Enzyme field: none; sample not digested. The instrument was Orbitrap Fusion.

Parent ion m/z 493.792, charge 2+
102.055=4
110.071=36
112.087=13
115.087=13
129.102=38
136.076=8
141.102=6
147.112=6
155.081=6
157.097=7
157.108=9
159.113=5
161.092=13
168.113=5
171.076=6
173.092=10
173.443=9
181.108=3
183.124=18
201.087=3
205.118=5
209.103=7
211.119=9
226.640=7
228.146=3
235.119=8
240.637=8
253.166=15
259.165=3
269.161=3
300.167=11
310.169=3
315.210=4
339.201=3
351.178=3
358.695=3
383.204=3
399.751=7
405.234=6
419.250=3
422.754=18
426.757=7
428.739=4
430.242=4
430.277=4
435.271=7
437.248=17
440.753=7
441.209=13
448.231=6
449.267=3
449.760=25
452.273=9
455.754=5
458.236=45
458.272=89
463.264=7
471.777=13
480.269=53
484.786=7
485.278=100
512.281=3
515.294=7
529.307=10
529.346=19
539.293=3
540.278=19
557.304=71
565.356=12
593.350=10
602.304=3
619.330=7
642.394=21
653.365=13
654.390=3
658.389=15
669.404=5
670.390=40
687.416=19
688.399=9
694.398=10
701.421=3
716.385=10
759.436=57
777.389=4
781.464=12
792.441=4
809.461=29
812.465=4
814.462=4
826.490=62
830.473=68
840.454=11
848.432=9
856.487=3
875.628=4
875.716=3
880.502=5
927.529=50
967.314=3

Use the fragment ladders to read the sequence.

In neutral form, the 2+ precursor at m/z 493.792 has a mass of 985.569 Da.

y series read C-terminus first; origin at water plus a proton (19.018):
y2 161.092: +142.074 = tentatively A + A
y4 430.277: +269.185 = perhaps L/I + R (order unknown)
y5 529.346: +99.069 = V
y6 658.389: +129.043 = E
y7 759.436: +101.047 = T
y8 830.473: +71.037 = A
From the final y ion to the whole peptide (MH+): 156.10 = R

The b series is read from the N-terminus and starts from a proton (1.007):
b2 228.146: +227.139 = perhaps A + R, or L/I + N, or Q + V (order unknown)
b4 458.236: +230.090 = perhaps E + T, or M + V (order unknown)
b5 557.304: +99.068 = V
b6 670.390: +113.086 = L/I
b7 826.490: +156.100 = R
Spacing between the final b ion and MH+ minus water: 142.08 = tentatively A + A

So far the sequence reads RATEVLR<gap 142.074>, with masses in place of the unread parts. I and L are not distinguished.

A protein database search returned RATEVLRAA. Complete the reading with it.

- AA: calculated 142.074, observed 142.074
The peptide's calculated mass is 985.567 Da.

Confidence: 0.99
Ion assignments:
prec-NH3^2 485.278
b5 557.304
y8 830.473
b7 826.490
y7 759.436
b4 458.236
b6 670.390
b7-NH3 809.461
a6 642.394
y5 529.346
b5-NH3 540.278
y6 658.389
y2 161.092
b6-NH3 653.365
imm(R-NH3) 112.087
b4-NH3 441.209
y3-NH3 300.167
int AT 173.092
a5 529.307
b2-NH3 211.119
b8-NH3^2 440.753
prec-H2O^2 484.786
int AT-H2O 155.081
b7-NH3^2 405.234
b8-NH3 880.502
a4 430.242
imm(E) 102.055
y8-H2O 812.465
y4 430.277
b8^2 449.267
b5-H2O 539.293
b2 228.146